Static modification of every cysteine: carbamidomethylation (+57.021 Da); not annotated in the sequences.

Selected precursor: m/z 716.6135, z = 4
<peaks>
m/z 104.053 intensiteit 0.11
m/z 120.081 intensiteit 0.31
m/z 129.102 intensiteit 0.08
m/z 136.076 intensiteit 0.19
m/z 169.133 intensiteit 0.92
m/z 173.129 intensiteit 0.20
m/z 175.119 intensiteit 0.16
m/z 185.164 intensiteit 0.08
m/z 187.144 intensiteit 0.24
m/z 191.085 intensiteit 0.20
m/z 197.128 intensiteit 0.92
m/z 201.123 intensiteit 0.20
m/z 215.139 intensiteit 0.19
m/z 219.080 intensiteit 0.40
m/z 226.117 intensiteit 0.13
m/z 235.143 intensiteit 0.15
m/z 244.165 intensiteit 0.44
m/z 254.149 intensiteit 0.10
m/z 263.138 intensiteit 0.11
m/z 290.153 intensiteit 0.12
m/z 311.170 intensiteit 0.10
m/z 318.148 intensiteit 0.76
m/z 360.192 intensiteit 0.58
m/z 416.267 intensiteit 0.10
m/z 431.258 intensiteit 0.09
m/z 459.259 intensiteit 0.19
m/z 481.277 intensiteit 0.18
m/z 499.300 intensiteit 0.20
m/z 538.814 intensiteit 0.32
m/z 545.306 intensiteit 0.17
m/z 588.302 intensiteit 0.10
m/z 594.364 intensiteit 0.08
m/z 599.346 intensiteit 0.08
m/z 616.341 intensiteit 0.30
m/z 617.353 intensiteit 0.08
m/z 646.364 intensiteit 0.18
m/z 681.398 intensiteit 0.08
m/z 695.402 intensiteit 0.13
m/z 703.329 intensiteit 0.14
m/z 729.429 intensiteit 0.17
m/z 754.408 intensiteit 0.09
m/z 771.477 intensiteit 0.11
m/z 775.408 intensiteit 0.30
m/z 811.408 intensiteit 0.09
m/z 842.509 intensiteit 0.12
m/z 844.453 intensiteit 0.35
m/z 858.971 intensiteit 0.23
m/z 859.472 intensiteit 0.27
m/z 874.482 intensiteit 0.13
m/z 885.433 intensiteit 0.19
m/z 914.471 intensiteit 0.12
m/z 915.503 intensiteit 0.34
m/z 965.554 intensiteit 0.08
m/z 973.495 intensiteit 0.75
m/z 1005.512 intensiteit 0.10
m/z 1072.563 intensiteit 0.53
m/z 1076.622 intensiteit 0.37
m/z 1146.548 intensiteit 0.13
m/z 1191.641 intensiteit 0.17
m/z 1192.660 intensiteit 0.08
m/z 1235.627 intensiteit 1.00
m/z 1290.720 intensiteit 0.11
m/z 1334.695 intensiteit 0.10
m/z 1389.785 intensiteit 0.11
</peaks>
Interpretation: VTPAAAVALNADPQTEFDQIMAIHDPK - low
Neutral mass: 2862.425 Da
Fragment annotation:
104.053	immonium M
120.081	immonium F
129.102	y1-H2O
173.129	a2
201.123	b2
244.165	y2
681.398	b8
811.408	y7
885.433	y15++
1191.641	b13
Probable second peptide in the scan: M[Oxidation]AVIGNGVVVDPHALIAEIGR, 3+, precursor 716.39. Ions: y1 175.119, b2 219.080, b3 318.148, y5 545.306, y7 771.477, y8 842.509, y10 1076.622, y12 1290.720, y13 1389.785

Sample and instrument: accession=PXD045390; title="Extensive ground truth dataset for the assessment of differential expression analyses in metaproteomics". Protease for the digest: trypsin. These are HCD spectra acquired on Orbitrap Exploris 480.